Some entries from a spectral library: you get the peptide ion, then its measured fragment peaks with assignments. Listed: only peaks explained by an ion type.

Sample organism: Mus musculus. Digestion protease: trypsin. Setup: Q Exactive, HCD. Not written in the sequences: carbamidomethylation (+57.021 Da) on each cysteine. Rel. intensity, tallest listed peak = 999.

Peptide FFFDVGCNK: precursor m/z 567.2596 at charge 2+
84.081=154 <imm K-NH3>
87.056=40 <imm N>
120.081=999 <imm F>
129.102=156 <y1-H2O>
130.086=87 <y1-NH3>
147.113=153 <y1>
261.158=30 <y2>
267.149=360 <a2>
272.124=47 <internal DVG>
295.143=77 <b2>
478.207=119 <y4>
577.275=104 <y5>
692.296=69 <y6>
839.373=132 <y7>
Conf.: very high

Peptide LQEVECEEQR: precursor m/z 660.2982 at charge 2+
175.119=196 <y1>
225.124=313 <b2-NH3>
242.150=999 <b2>
303.175=209 <y2>
371.191=493 <b3>
721.289=264 <y5>
850.328=478 <y6>
949.400=509 <y7>
1078.438=809 <y8>
Conf.: very high

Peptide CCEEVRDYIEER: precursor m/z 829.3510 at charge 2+
133.043=51 <a1>
158.093=51 <y1-NH3>
175.119=524 <y1>
287.134=82 <y2-NH3>
304.161=999 <y2>
321.068=131 <b2>
415.195=70 <y3-H2O>
433.205=109 <y3>
450.109=78 <b3>
475.175=44 <b7²⁺>
540.275=280 <y8²⁺>
561.143=44 <b4-H2O>
579.155=74 <b4>
604.799=137 <y9²⁺>
677.775=52 <b10²⁺>
709.349=434 <y5>
806.366=54 <y6-H2O>
807.347=61 <y6-NH3>
820.350=204 <p-H2O²⁺>
820.838=846 <p-NH3²⁺>
824.384=118 <y6>
834.324=64 <b6>
949.347=270 <b7>
963.453=78 <y7-NH3>
1062.525=70 <y8-NH3>
1191.557=59 <y9-NH3>
1192.568=83 <y9-NH3 isotope>
1225.502=101 <b9>
1326.550=84 <a10>
1337.521=69 <b10-NH3>
1354.540=489 <b10>
1483.578=242 <b11>
Conf.: very high

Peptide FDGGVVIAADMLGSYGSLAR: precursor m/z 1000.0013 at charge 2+
175.119=103 <y1>
185.166=36 <internal VI-CO>
213.160=52 <internal VI>
214.118=139 <internal GGV>
230.076=104 <internal DGG>
246.156=77 <y2>
263.102=46 <b2>
313.186=148 <internal GGVV>
329.145=387 <internal DGGV>
359.134=89 <b4-H2O>
359.239=54 <y3>
377.144=148 <b4>
431.192=154 <internal ADML>
446.267=43 <y4>
448.218=191 <a5>
458.203=77 <b5-H2O>
476.213=292 <b5>
503.291=137 <y5>
557.268=58 <b6-H2O>
575.278=188 <b6>
666.354=141 <y6>
688.366=67 <b7>
753.392=114 <y7>
810.410=564 <y8>
923.493=212 <y9>
1054.535=467 <y10>
1169.565=380 <y11>
1240.598=637 <y12>
1311.636=999 <y13>
1424.719=660 <y14>
1523.783=480 <y15>
Conf.: very high